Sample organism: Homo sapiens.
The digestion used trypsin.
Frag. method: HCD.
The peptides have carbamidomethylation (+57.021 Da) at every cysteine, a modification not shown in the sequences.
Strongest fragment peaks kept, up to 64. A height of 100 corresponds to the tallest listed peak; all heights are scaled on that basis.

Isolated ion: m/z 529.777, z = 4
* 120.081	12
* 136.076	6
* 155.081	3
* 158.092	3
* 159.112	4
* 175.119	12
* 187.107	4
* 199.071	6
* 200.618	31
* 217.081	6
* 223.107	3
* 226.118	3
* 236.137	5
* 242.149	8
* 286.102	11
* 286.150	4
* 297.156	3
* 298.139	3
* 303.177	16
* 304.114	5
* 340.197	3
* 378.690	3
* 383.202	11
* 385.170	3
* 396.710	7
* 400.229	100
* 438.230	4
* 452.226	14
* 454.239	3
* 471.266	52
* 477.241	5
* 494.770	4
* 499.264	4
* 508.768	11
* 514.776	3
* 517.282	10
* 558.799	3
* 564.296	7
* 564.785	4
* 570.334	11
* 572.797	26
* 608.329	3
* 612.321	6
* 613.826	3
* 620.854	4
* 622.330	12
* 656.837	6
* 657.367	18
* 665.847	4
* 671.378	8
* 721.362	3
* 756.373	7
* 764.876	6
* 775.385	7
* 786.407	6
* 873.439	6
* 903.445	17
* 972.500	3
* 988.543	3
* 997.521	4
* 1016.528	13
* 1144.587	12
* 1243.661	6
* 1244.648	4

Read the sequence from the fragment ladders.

Precursor at m/z 529.777 and 4+, hence neutral mass 2115.079 Da.

Start at 19.018 (water plus a proton) and follow the y series from the C-terminus:
y1 175.119: +156.101 = R
y? 303.177: +128.058 = a gap consistent with Q, or A + G
y? 400.229: +97.052 = P
y? 471.266: +71.037 = A
y? 570.334: +99.068 = V
y? 657.367: +87.033 = S
y? 786.407: +129.040 = E
y? 873.439: +87.032 = S
y? 972.500: +99.061 = V
End of the y ladder to MH+: 1143.59 = a gap, not read here

b ladder from the N-terminus, baseline proton = 1.007:
b? 612.321: +611.314 = a gap, not read here
b? 775.385: +163.064 = Y
b? 903.445: +128.060 = Q
b? 1016.528: +113.083 = L/I
b? 1144.587: +128.059 = Q
b? 1243.661: +99.074 = V

Result: (611.314 Da)YQLQVSESVAP(128.058 Da)R, incomplete where a mass is shown. Any L could be I.

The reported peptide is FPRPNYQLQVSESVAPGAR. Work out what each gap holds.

611.314 Da is FPRPN, whose residues add up to 611.318.
128.058 Da is GA, whose residues add up to 128.059.
The whole peptide comes to 2115.086 Da, against 2115.079 measured.

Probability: 99%
Ions assigned:
m/z 400.229: y4
m/z 471.266: y5
m/z 200.618: y4++
m/z 572.797: b9++
m/z 657.367: y7
m/z 903.445: b7
m/z 303.177: y3
m/z 452.226: b7++
m/z 1016.528: b8
m/z 1144.587: b9
m/z 175.119: y1
m/z 120.081: Imm-F
m/z 622.330: b10++
m/z 508.768: b8++
m/z 383.202: y4-NH3
m/z 570.334: y6
m/z 286.102: internal SES-H2O
m/z 242.149: internal QL
m/z 775.385: b6
m/z 756.373: internal PRPNYQ
m/z 786.407: y8
m/z 873.439: y9
m/z 217.081: internal SE
m/z 199.071: internal SE-H2O
m/z 764.876: b13-H2O++
m/z 1243.661: b10
m/z 656.837: b11-H2O++
m/z 136.076: Imm-Y
m/z 612.321: b5
m/z 236.137: y5++
m/z 304.114: internal SES
m/z 187.107: internal VS
m/z 665.847: b11++
m/z 159.112: internal VS-CO
m/z 286.150: y3-NH3
m/z 454.239: y5-NH3
m/z 297.156: internal APGA
m/z 158.092: y1-NH3
m/z 155.081: internal PG
m/z 226.118: internal APG
m/z 721.362: b12-H2O++
m/z 972.500: y10